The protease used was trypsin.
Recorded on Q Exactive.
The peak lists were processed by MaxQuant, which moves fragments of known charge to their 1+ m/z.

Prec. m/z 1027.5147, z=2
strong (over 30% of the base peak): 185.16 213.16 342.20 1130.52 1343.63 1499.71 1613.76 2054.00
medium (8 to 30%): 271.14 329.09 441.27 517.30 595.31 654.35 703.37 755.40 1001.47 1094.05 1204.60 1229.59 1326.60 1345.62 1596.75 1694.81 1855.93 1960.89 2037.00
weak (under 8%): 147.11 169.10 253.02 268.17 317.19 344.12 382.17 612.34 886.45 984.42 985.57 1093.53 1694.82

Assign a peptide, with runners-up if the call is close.
VIEVNGVNVEDMTHGDVVK
Match confidence: 0.99

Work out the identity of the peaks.
y_1 (147.11), a_2 (185.16), b_2 (213.16), internal VNG (271.14), b_3 (342.20), b_4 (441.27), y_5 (517.30), b_6-NH3 (595.31), b_6 (612.34), y_6 (654.35), y_7 (755.40), y_8 (886.45), y_9 (1001.47), y_10 (1130.52), y_11 (1229.59), y_12-NH3 (1326.60), y_12 (1343.63), y_14 (1499.71), y_15-NH3 (1596.75), y_15 (1613.76), y_16-H2O (1694.82)

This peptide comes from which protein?
PDZ domain-containing protein (NEMVEDRAFT_v1g29735, A7S1S4), residues 43 to 61.